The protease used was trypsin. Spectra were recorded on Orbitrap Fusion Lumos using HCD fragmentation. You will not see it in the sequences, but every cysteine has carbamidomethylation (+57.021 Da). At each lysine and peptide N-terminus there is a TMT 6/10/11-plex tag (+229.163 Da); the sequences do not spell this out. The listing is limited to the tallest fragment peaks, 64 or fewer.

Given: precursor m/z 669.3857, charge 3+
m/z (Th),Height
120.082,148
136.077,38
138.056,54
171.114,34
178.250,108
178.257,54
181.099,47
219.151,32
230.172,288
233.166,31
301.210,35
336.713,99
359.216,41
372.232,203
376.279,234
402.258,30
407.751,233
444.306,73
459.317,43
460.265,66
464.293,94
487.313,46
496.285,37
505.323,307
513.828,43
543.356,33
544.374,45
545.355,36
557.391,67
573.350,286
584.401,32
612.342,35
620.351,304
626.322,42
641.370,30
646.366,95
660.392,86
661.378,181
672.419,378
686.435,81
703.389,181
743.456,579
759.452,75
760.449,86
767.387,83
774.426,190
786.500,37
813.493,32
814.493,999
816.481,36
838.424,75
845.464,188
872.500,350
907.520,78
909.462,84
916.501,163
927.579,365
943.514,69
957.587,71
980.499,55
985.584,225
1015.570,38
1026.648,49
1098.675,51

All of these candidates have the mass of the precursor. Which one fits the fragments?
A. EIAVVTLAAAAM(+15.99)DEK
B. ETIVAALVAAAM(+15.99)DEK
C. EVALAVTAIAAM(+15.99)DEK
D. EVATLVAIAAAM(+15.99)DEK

Option B. Count the b and y ions that match: 9 for A, 15 for B, 7 for C and 10 for D.

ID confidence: 99%
Annotation:
- b6, 814.493
- b5, 743.456
- b4, 672.419
- b7, 927.579
- y2, 505.323
- y3, 620.351
- intact tag, 230.172
- b3, 573.350
- y1, 376.279
- y5-CH4SO, 774.426
- y6-CH4SO, 845.464
- y4-CH4SO, 703.389
- y7-CH4SO, 916.501
- y6, 909.462
- y4, 767.387
- y5, 838.424
- b2, 460.265
- y7, 980.499
- b8, 1026.648
- y2-H2O, 487.313
- b1, 359.216
- y8-CH4SO, 1015.570
- a6, 786.500
- a3, 545.355
- internal VA, 171.114